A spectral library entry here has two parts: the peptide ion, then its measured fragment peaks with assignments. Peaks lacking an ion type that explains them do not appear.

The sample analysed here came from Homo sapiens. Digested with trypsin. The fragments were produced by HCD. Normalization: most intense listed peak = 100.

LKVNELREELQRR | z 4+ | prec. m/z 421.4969
112.087=2 <Imm-R-NH3>
175.119=12 <y1>
214.118=4 <int. VN>
225.160=2 <b2-NH3>
242.186=3 <b2>
286.685=8 <y4^2+>
351.206=4 <y5^2+>
367.216=16 <y8^3+>
393.224=4 <y12^4+>
393.476=4 <y12^4+ 13C>
415.727=1 <y6^2+>
417.240=2 <parent-NH3^4+>
417.492=1 <parent-NH3^4+ 13C>
448.245=13 <y10^3+>
481.267=100 <y11^3+>
485.264=2 <y7-NH3^2+>
523.966=41 <y12^3+>
541.313=1 <y8-H2O^2+>
541.807=2 <y8-NH3^2+>
550.321=2 <y8^2+>
606.329=3 <y9-NH3^2+>
614.840=2 <y9^2+>
663.351=9 <y10-NH3^2+>
671.863=9 <y10^2+>
712.891=3 <y11-NH3^2+>
721.397=4 <y11^2+>
Match confidence: 99%

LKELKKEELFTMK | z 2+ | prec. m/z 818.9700
120.082=3 <Imm-F>
129.103=100 <y1-H2O>
130.087=14 <y1-NH3>
147.114=19 <y1>
242.187=40 <b2>
249.125=3 <int. FT>
260.142=4 <y2-H2O>
278.155=39 <y2>
353.220=8 <b3-H2O>
371.231=50 <b3>
379.203=43 <y3>
456.319=7 <a4>
484.315=17 <b4>
526.274=23 <y4>
612.414=27 <b5>
629.874=6 <b10^2+>
633.858=5 <y10^2+>
639.358=14 <y5>
680.400=26 <b11^2+>
689.379=39 <y11-H2O^2+>
698.386=35 <y11^2+>
698.886=44 <y11^2+ 13C>
736.919=8 <b12-H2O^2+>
745.917=32 <b12^2+>
762.433=39 <y12^2+>
768.401=14 <y6>
809.974=45 <parent-H2O^2+>
851.544=5 <b7-H2O>
879.439=5 <y7-H2O>
897.446=31 <y7>
998.593=8 <b8>
1007.526=6 <y8-H2O>
1025.541=67 <y8>
1111.683=16 <b9>
1153.637=41 <y9>
1258.751=19 <b10>
1266.711=31 <y10>
1359.790=17 <b11>
1377.755=6 <y11-H2O>
1395.763=30 <y11>
Match confidence: 90%